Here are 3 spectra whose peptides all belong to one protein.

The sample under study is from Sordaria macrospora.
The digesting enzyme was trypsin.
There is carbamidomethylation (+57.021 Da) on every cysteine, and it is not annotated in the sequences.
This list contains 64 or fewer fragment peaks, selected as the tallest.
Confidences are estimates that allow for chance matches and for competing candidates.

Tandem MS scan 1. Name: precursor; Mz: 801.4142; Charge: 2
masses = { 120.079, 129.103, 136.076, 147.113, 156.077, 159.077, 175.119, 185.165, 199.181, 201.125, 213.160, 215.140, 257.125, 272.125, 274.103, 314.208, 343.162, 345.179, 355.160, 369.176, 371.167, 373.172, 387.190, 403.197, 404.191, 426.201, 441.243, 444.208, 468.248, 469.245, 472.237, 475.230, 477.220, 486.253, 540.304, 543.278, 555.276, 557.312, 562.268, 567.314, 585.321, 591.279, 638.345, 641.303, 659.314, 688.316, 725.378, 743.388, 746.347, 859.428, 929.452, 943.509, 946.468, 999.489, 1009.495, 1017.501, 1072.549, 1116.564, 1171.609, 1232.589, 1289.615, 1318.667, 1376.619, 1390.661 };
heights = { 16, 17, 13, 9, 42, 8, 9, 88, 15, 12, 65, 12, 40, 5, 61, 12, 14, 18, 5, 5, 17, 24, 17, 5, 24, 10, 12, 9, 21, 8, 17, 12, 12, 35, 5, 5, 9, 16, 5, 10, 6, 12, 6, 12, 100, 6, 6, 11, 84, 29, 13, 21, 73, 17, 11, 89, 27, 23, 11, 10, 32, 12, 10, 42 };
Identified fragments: 156.08 is y1 | 257.13 is y2 | 404.19 is y3 | 475.23 is y4 | 562.27 is y5 | 659.31 is y6 | 746.35 is y7 | 859.43 is y8 | 946.47 is y9 | 1017.50 is y10 | 1116.56 is y11 | 213.16 is b2 | 314.21 is b3 | 486.25 is b5 | 585.32 is b6 | 743.39 is b8 | 943.51 is b10 | 641.30 is y6-H2O | 999.49 is y10-H2O | 468.25 is b5-H2O | 567.31 is b6-H2O | 638.35 is b7-H2O | 725.38 is b8-H2O | 185.17 is a2 | 159.08 is internal TG | 201.13 is internal SL | 215.14 is internal LT | 272.13 is internal GDV | 274.10 is internal TGD | 343.16 is internal GDVA | 373.17 is internal TGDV | 387.19 is internal LTGD | 403.20 is internal PSAF | 120.08 is imm. F
Best match: VLTGDVASLSPSAFTH, probability 99%

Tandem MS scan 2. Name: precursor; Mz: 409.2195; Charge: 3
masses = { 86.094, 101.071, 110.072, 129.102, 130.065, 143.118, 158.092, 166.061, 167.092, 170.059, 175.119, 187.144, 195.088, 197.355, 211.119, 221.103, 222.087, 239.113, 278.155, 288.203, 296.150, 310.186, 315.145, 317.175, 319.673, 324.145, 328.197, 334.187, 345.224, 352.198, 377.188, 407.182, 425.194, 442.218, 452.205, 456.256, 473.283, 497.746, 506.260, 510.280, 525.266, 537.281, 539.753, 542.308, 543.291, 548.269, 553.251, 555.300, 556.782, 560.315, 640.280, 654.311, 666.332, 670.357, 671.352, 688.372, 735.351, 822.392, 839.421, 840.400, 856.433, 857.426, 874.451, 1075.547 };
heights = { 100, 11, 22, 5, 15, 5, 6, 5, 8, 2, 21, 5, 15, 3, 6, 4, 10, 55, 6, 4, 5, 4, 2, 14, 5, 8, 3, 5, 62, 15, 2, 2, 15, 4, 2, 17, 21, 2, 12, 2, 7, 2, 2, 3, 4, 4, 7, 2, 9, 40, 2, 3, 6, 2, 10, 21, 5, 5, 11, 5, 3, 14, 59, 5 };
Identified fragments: 175.12 is y1 | 288.20 is y2 | 345.22 is y3 | 473.28 is y4 | 560.32 is y5 | 688.37 is y6 | 874.45 is y7 | 506.26 is y8^2 | 556.78 is y9^2 | 352.20 is b3 | 666.33 is b5 | 377.19 is b6^2 | 158.09 is y1-NH3 | 328.20 is y3-NH3 | 456.26 is y4-NH3 | 542.31 is y5-H2O | 543.29 is y5-NH3 | 670.36 is y6-H2O | 671.35 is y6-NH3 | 856.43 is y7-H2O | 857.43 is y7-NH3 | 497.75 is y8-NH3^2 | 548.27 is y9-NH3^2 | 334.19 is b3-H2O | 735.35 is b6-H2O | 187.14 is a2 | 211.12 is internal TH-CO | 221.10 is internal TH-H2O | 239.11 is internal TH | 296.15 is internal HW-CO | 315.15 is internal WQ | 324.15 is internal HW | 407.18 is internal THW-H2O | 425.19 is internal THW | 452.21 is internal HWQ | 553.25 is internal THWQ | 101.07 is imm. Q | 110.07 is imm. H
Best match: ITHWQSQGLR, probability 99%

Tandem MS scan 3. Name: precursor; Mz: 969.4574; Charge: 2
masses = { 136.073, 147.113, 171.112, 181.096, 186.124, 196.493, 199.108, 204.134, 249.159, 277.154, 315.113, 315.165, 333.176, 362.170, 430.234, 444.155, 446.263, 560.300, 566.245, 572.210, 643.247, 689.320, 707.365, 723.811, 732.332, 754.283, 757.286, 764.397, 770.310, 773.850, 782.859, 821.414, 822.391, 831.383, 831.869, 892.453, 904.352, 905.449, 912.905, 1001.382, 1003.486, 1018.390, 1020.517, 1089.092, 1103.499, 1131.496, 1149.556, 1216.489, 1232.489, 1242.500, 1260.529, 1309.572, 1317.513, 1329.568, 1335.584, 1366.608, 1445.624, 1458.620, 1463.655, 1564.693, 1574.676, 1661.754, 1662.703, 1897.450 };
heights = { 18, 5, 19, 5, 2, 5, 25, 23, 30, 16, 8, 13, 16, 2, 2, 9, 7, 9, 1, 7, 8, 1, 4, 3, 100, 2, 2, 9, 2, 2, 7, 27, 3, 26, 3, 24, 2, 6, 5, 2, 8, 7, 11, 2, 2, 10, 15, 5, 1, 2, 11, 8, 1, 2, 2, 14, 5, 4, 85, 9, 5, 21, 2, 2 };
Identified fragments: 147.11 is y1 | 204.13 is y2 | 333.18 is y3 | 446.26 is y4 | 560.30 is y5 | 707.37 is y6 | 764.40 is y7 | 821.41 is y8 | 892.45 is y9 | 1020.52 is y10 | 1149.56 is y11 | 1309.57 is y12 | 1366.61 is y13 | 1463.66 is y14 | 732.33 is y14^2 | 1564.69 is y15 | 782.86 is y15^2 | 1661.75 is y16 | 831.38 is y16^2 | 912.91 is y17^2 | 277.15 is b2 | 186.12 is y2-H2O | 315.17 is y3-H2O | 1003.49 is y10-NH3 | 723.81 is y14-NH3^2 | 773.85 is y15-H2O^2 | 249.16 is a2 | 171.11 is internal PT-CO | 181.10 is internal PT-H2O | 199.11 is internal PT | 315.11 is internal PGC | 362.17 is internal YPT | 444.16 is internal PGCE | 572.21 is internal PGCEQ | 643.25 is internal PGCEQA | 136.07 is imm. Y
Best match: LYPTPGCEQAGGFNIEGK, probability 99%

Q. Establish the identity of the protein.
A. NmrA-like domain-containing protein (SMACR_06926, A0A8S8ZX20).

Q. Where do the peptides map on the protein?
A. ITHWQSQGLR (63-72), VLTGDVASLSPSAFTH (73-88), LYPTPGCEQAGGFNIEGK (179-196).

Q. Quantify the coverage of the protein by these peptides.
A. 13%, that is 44 of 348 residues.